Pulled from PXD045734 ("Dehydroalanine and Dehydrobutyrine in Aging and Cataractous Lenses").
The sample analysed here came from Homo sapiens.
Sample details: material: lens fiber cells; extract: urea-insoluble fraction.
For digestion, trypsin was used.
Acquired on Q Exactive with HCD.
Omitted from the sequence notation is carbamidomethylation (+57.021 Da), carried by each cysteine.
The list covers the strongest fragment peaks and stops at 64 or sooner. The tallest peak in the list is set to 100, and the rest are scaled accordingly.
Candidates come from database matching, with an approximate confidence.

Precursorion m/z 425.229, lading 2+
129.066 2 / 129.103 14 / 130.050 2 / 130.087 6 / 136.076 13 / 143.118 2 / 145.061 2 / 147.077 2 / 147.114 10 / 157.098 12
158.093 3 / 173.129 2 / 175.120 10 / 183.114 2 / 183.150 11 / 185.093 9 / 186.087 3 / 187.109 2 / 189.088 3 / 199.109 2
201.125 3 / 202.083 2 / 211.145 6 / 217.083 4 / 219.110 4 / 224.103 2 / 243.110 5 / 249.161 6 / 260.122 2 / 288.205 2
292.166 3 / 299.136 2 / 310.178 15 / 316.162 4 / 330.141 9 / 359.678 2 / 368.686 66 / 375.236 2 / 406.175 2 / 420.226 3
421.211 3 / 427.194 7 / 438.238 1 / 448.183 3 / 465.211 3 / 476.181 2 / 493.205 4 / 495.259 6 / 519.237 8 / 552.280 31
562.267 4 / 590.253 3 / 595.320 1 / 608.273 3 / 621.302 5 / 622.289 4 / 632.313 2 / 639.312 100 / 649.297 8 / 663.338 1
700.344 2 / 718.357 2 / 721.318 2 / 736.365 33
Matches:
1) LPSGGQYK: almost certain
PTMs: none
Molecular formula: C38H60N10O12
Matched intensity: 79%
Cleavages seen: 7 of 7
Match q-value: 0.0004
From protein: Gamma-crystallin S (CRYGS, P22914)
Species: Homo sapiens
Cleavage: one end was not made by the enzyme
Explained peaks:
- 129.103: y1-H2O+
- 130.087: y1-NH3+
- 136.076: imm Y
- 145.061: int. SG
- 147.114: y1+
- 157.098: int. PS-CO
- 158.093: int. GQ-CO
- 183.150: a2+
- 185.093: int. PS
- 186.087: int. GQ
- 202.083: int. SGG
- 211.145: b2+
- 243.110: int. GGQ
- 292.166: y2-H2O+
- 299.136: int. PSGG
- 310.178: y2+
- 330.141: int. SGGQ
- 359.678: y7-H2O++
- 368.686: y7++
- 406.175: int. GGQY
- 420.226: y3-H2O+
- 421.211: y3-NH3+
- 427.194: int. PSGGQ
- 438.238: y3+
- 495.259: y4+
- 552.280: y5+
- 621.302: y6-H2O+
- 622.289: y6-NH3+
- 639.312: y6+
- 718.357: y7-H2O+
- 736.365: y7+